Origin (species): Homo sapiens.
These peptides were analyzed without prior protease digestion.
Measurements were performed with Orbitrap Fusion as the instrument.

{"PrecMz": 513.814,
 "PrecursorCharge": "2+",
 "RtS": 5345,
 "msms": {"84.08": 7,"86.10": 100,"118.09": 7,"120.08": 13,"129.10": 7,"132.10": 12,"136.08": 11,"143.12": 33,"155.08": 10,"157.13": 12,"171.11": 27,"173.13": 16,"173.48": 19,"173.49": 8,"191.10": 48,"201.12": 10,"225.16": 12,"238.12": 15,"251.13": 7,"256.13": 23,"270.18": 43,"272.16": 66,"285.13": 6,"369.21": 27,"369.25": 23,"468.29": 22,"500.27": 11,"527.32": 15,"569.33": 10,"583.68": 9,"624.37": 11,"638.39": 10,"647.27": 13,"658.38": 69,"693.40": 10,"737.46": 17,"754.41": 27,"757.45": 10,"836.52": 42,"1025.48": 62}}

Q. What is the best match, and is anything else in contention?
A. GLVVPSALVTA (confidence 99%)

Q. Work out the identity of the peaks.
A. 191.10 is y2 | 658.38 is y7 | 757.45 is y8 | 171.11 is b2 | 270.18 is b3 | 369.25 is b4 | 624.37 is b7 | 737.46 is b8 | 836.52 is b9 | 272.16 is y3-H2O | 143.12 is a2 | 173.13 is int(VT-CO) | 201.12 is int(VT) | 238.12 is int(PSA-H2O) | 256.13 is int(PSA) | 369.21 is int(PSAL) | 468.29 is int(PSALV) | 569.33 is int(PSALVT) | 86.10 is immonium L/I